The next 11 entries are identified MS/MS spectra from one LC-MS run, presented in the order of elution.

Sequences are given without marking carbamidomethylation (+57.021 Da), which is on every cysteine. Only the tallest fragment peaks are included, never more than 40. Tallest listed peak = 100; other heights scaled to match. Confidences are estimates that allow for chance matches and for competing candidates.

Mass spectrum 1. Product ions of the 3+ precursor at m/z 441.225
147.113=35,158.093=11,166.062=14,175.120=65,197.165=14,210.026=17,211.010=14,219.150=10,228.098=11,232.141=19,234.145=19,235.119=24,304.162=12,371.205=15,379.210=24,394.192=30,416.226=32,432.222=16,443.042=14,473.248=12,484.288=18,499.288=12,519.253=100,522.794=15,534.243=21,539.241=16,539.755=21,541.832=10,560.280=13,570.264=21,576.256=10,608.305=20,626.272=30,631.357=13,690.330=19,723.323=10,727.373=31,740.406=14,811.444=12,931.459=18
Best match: GVPHGANGLSQER - 99%
Chemical formula: C54H88N20O19 | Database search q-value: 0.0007 | Protein: Amine oxidase domain-containing protein (CHLRE_13g587500v5, A0A2K3D0T7)
Interpreted peaks: 175.120: y1, 304.162: y2, 432.222: y3, 519.253: y4, 931.459: y9, 690.330: b8, 158.093: y1-NH3, 534.243: int PHGANG

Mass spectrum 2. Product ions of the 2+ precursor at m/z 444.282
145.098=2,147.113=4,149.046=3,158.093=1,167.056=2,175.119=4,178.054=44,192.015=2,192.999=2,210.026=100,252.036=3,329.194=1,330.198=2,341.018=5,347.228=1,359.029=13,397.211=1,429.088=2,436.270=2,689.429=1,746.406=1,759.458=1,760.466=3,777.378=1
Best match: KAELVSLK - 90%
Chemical formula: C40H74N10O12 | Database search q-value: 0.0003 | Protein: Uncharacterized protein (CHLRE_10g446500v5, A8HZ83)
Interpreted peaks: 147.113: y1, 347.228: y3, 759.458: y7, 330.198: y3-NH3

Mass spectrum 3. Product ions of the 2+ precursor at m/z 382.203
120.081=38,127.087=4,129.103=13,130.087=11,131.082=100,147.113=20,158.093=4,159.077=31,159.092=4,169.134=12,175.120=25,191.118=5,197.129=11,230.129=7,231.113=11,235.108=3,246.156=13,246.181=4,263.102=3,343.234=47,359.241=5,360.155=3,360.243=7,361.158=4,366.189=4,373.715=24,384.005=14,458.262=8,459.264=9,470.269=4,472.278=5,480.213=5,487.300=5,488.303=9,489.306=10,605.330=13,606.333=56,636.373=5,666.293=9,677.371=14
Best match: SAFDPVK - 99%
Chemical formula: C35H54N8O11 | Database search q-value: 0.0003 | Protein: DUF1995 domain-containing protein (CHLRE_04g212500v5, A0A2K3DTZ8)
Interpreted peaks: 147.113: y1, 246.181: y2, 343.234: y3, 458.262: y4, 605.330: y5, 159.077: b2, 129.103: y1-H2O, 130.087: y1-NH3, 131.082: a2, 169.134: int PV-CO, 197.129: int PV, 235.108: int FD-CO, 263.102: int FD, 360.155: int FDP, 120.081: imm. F

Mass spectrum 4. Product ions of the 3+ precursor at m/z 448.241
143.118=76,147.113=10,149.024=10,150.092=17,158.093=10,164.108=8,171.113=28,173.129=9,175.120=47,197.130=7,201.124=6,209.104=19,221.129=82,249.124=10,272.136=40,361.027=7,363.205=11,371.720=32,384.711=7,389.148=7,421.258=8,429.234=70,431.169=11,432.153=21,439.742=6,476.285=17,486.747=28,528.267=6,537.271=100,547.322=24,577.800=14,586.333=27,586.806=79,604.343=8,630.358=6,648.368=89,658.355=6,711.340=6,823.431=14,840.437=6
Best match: GLVTDDRPNLSR - 99%
Chemical formula: C55H95N19O20 | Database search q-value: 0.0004 | Protein: Uncharacterized protein (CHLRE_01g022500v5, A8HPY0)
Interpreted peaks: 175.120: y1, 586.333: y5, 371.720: y6++, 429.234: y7++, 486.747: y8++, 537.271: y9++, 586.806: y10++, 171.113: b2, 158.093: y1-NH3, 363.205: y6-NH3++, 840.437: y7-NH3, 528.267: y9-H2O++, 577.800: y10-H2O++, 143.118: a2, 173.129: int VT-CO, 201.124: int VT, 272.136: int DR

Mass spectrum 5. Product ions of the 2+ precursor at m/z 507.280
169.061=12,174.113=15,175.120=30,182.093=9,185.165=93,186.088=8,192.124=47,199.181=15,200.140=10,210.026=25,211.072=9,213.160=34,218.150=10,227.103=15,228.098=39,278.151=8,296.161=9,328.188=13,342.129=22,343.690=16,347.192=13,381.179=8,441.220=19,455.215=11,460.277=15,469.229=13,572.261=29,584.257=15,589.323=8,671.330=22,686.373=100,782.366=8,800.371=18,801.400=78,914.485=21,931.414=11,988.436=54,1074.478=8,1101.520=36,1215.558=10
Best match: VLDPEIEAK - 99%
Chemical formula: C45H76N10O16 | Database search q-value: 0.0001 | Protein: Uncharacterized protein (CHLRE_08g371650v5, A0A2K3DHB0)
Interpreted peaks: 218.150: y2, 347.192: y3, 460.277: y4, 589.323: y5, 686.373: y6, 343.690: y6++, 801.400: y7, 914.485: y8, 213.160: b2, 328.188: b3, 200.140: y2-H2O, 185.165: a2, 227.103: int PE, 342.129: int DPE, 455.215: int LDPE, 469.229: int PEIE

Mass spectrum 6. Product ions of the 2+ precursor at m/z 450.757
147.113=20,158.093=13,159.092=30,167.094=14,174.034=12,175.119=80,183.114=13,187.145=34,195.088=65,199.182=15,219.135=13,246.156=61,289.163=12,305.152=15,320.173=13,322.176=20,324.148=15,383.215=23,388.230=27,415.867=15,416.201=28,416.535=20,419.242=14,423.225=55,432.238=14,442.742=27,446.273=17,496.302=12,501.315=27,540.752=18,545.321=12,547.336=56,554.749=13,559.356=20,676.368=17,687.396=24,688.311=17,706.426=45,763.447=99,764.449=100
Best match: HGFLLGTR - 99%
Chemical formula: C41H65N13O10 | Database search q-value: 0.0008 | Protein: Photosystem II stability/assembly factor (CHLRE_06g273700v5, A0A2K3DNI1)
Interpreted peaks: 175.119: y1, 446.273: y4, 559.356: y5, 706.426: y6, 763.447: y7, 195.088: b2, 158.093: y1-NH3, 324.148: b3-H2O, 167.094: a2

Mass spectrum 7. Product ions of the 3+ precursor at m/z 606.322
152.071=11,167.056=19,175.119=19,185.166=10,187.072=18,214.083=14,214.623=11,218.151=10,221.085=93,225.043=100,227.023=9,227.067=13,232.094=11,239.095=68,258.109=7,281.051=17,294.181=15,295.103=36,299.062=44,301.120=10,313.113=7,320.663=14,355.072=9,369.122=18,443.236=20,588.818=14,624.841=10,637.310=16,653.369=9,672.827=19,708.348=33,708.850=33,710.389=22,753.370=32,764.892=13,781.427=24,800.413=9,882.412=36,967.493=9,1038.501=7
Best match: RRDPDTSSSSLAAALAAK - 90%
Chemical formula: C74H129N25O28 | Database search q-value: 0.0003 | Protein: HMA domain-containing protein (CHLRE_10g424775v5, A0A2K3D9E7)
Interpreted peaks: 218.151: y2, 214.623: b3++, 320.663: b5++, 637.310: b12++, 672.827: b13++, 708.348: b14++, 764.892: b15++, 800.413: b16++, 708.850: b14++ M+1
Likely interfering peptide: SSGVEFYGPNR (2+, m/z 606.79): 175.119: y1, 232.094: b3, 443.236: y4, 753.370: y6, 882.412: y7, 1038.501: y9

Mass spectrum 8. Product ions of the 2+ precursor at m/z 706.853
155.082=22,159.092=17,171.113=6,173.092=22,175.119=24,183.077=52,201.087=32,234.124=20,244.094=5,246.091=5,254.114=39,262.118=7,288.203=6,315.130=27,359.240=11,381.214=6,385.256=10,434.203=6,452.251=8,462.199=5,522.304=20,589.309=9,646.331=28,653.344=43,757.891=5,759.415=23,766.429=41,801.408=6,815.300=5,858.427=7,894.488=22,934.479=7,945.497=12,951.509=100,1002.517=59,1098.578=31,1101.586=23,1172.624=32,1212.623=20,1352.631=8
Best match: AENFGQIMYAIR - 99%
Chemical formula: C63H97N17O18S | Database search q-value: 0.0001 | Protein: PDZ domain-containing protein (CHLRE_01g031100v5, A0A2K3E6S5)
Interpreted peaks: 175.119: y1, 288.203: y2, 359.240: y3, 522.304: y4, 653.344: y5, 766.429: y6, 894.488: y7, 951.509: y8, 1098.578: y9, 1212.623: y10, 201.087: b2, 315.130: b3, 462.199: b4, 934.479: y8-NH3, 183.077: b2-H2O, 173.092: a2, 434.203: a4, 234.124: int NF-CO, 244.094: int EN, 262.118: int NF

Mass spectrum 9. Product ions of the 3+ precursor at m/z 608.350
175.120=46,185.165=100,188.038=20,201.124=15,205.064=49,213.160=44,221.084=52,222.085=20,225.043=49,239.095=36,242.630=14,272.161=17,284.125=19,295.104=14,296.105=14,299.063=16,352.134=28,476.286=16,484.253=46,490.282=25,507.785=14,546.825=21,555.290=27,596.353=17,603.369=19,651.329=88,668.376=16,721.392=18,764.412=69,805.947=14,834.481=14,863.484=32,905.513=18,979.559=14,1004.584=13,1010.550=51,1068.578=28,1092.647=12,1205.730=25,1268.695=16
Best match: LVTGLASLYALDM(+15.99)AIKK - 90%
Chemical formula: C83H143N19O24S | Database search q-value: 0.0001 | Protein: LrgB-like protein (CHLRE_09g394850v5, A0A2K3DD95)
Interpreted peaks: 721.392: y6, 834.481: y7, 905.513: y8, 1068.578: y9, 1268.695: y11, 805.947: y15++, 213.160: b2, 1004.584: y9-CH4SO, 185.165: a2, 272.161: int TGL

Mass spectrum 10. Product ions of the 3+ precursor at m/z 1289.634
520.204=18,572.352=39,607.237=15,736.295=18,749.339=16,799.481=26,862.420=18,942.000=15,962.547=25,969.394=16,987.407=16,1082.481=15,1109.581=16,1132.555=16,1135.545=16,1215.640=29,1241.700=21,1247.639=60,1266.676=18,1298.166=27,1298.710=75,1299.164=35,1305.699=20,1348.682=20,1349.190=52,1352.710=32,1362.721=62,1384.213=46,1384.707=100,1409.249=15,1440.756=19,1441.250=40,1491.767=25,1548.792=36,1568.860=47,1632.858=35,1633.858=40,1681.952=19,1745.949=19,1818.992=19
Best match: AYTDSSFNTLATTPAEWQHLGNVGPVM(+15.99)YGAVGQVIR - 90%
Chemical formula: C172H260N46O54S | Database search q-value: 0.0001 | Protein: Ferroxidase-like protein (FOX1, Q8LL91)
Interpreted peaks: 572.352: y5, 799.481: y8, 962.547: y9, 1109.581: y10, 1305.699: y12, 1362.721: y13, 1632.858: y16, 1745.949: y17, 942.000: y18++, 1247.639: y23++, 1298.166: y24++, 1348.682: y25++, 1384.213: y26++, 1440.756: y27++, 987.407: b9, 1241.700: y12-CH4SO, 1568.860: y16-CH4SO, 1681.952: y17-CH4SO, 1818.992: y18-CH4SO, 1215.640: y23-CH4SO++, 520.204: b5-H2O, 607.237: b6-H2O, 969.394: b9-H2O, 1082.481: b10-H2O, 749.339: int PAEWQH, 1349.190: y25++ M+1, 1384.707: y26++ M+1, 1441.250: y27++ M+1, 1633.858: y16 M+1

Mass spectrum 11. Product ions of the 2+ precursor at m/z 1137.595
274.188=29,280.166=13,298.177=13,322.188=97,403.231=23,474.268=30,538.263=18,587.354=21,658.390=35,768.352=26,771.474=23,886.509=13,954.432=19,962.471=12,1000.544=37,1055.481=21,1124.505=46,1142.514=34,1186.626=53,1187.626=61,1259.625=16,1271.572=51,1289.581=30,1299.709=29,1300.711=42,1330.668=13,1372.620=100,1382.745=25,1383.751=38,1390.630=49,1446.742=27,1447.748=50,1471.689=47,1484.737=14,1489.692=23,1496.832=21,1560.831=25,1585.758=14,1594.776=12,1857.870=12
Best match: GLLTDNTIM(+15.99)LWNDIALAEVR - 99%
Chemical formula: C100H164N26O32S | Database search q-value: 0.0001 | Protein: Uncharacterized protein (CHLRE_03g183100v5, A8JH77)
Interpreted peaks: 274.188: y2, 403.231: y3, 474.268: y4, 587.354: y5, 658.390: y6, 771.474: y7, 886.509: y8, 1000.544: y9, 1186.626: y10, 1299.709: y11, 1446.742: y12, 1382.745: y12-CH4SO, 1187.626: y10 M+1, 1300.711: y11 M+1, 1383.751: y12-CH4SO M+1

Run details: The biological source of the sample is Chlamydomonas reinhardtii. For digestion, trypsin was used. The data come from Orbitrap Exploris 480.